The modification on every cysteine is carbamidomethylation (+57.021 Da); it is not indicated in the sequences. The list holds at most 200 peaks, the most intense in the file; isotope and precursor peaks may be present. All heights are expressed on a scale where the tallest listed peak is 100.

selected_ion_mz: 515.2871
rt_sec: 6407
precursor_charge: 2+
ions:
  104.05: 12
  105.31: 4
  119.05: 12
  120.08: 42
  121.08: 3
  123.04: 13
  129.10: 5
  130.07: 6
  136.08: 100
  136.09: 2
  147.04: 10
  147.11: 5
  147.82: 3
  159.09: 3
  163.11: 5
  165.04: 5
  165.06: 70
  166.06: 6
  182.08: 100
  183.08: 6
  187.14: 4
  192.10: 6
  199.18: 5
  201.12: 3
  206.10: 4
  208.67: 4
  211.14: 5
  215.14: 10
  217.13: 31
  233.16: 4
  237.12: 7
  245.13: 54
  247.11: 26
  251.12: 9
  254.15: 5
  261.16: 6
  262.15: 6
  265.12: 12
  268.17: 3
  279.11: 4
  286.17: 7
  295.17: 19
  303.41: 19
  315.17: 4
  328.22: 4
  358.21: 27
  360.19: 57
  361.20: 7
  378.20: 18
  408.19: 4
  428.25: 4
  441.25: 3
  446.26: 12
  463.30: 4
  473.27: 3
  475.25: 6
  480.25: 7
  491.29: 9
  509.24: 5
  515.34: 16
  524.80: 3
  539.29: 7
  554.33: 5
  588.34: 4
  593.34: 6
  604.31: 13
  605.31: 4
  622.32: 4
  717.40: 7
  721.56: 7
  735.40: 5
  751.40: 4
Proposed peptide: YTLLPFLY (confidence 99%)
Mods: none | Molecular formula: C54H76N8O12 | Calculated monoisotopic mass: 1028.5583 Da | Mass error: +1.3 ppm | Explained intensity: 63% | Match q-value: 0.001 | Cleavage: one end was not made by the enzyme
Explained peaks:
120.08	immonium F
121.08	immonium F isotope
136.08	immonium Y
182.08	y1
183.08	y1 isotope
187.14	TL-CO internal
211.14	LP internal
215.14	TL internal
217.13	PF-CO internal
233.16	FL-CO internal
237.12	a2
245.13	PF internal
247.11	b2-H2O
261.16	FL internal
265.12	b2
295.17	y2
328.22	TLL internal
358.21	LPF internal
360.19	b3-H2O
361.20	b3-H2O isotope
378.20	b3
463.30	a4
473.27	b4-H2O
491.29	b4
539.29	y4
588.34	b5
717.40	b6-H2O
735.40	b6

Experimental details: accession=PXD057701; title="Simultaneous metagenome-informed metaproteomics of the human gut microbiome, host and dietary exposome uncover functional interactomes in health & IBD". The study covers Homo sapiens and Mus musculus. Digestion: trypsin. The fragments were produced by HCD.